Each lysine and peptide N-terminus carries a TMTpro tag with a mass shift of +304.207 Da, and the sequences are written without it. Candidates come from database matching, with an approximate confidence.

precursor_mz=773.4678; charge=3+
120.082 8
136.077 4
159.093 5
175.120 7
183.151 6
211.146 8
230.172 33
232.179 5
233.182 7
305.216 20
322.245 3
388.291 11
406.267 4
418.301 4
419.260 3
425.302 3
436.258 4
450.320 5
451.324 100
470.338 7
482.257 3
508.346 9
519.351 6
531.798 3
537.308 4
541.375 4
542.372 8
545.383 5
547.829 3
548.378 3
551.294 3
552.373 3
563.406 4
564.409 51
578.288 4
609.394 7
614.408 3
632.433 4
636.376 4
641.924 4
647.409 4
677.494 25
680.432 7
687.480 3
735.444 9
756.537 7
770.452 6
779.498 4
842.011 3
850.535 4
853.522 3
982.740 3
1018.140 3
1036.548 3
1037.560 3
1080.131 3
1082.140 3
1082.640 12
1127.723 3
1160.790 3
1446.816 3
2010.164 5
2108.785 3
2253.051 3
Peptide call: MTVVWDKAVATGK
Confidence: 99%
Formula: C87[13C]21H179N19[15N]6O27S
Monoisotopic mass: 2317.3650 Da
Bonds covered: 11 of 12
Species: Mus musculus
Measured neutral mass: 2317.382 Da
Order not shown by the fragments: W5-D6
Explained peaks: 451.324 y1 | 508.346 y2 | 609.394 y3 | 680.432 y4 | 779.498 y5 | 850.535 y6 | 641.924 y7++ | 842.011 y10++ | 436.258 b1 | 537.308 b2 | 636.376 b3 | 735.444 b4 | 1036.548 b6 | 770.452 b8++ | 159.093 Imm-W | 305.216 whole tag | 1037.560 b6 13C

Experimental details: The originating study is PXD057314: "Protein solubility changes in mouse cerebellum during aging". This sample is of Mus musculus origin. Proteins were subjected to digestion with trypsin. How were the spectra acquired? On Orbitrap Exploris 480, using HCD.